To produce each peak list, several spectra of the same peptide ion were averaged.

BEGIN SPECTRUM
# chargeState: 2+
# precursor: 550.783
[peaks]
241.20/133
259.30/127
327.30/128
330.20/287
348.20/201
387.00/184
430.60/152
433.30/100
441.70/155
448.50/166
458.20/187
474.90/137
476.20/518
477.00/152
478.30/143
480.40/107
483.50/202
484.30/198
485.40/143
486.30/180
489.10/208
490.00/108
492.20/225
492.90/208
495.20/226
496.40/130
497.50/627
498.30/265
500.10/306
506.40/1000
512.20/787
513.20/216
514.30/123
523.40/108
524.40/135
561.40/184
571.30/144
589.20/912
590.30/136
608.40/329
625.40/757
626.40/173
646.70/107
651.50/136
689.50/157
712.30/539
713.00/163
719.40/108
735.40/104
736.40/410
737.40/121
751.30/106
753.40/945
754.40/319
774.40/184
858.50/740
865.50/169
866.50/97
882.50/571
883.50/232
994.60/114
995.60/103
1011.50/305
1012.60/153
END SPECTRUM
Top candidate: LVNGQLQEEA
Posterior probability: 99%
Modified residues: none
Matched intensity: 45%
Bond coverage: 6 of 9
Protein match: Uncharacterized ABC transporter ATP-binding protein YbbA (ybbA, P0A9T8)
Protein's organism: Escherichia coli
Order taken from the database: L1-N3, G4-Q5
Peak assignments:
  753.40 b7
  589.20 y5
  512.20 b5
  625.40 b6
  882.50 b8
  476.20 y4
  736.40 b7-17
  754.40 b7 isotope
  1011.50 b9
  883.50 b8 isotope
  513.20 b5 isotope
  348.20 y3
  458.20 y4-18
  774.40 y7
  626.40 b6 isotope
  1012.60 b9 isotope
  571.30 y5-18
  590.30 y5 isotope
  327.30 b3
  737.40 b7-17 isotope
  735.40 b7-18

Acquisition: Sample organism: Escherichia coli. Fragmentation mode: CID. Fragments were measured at unit resolution, so match them within 0.5 m/z.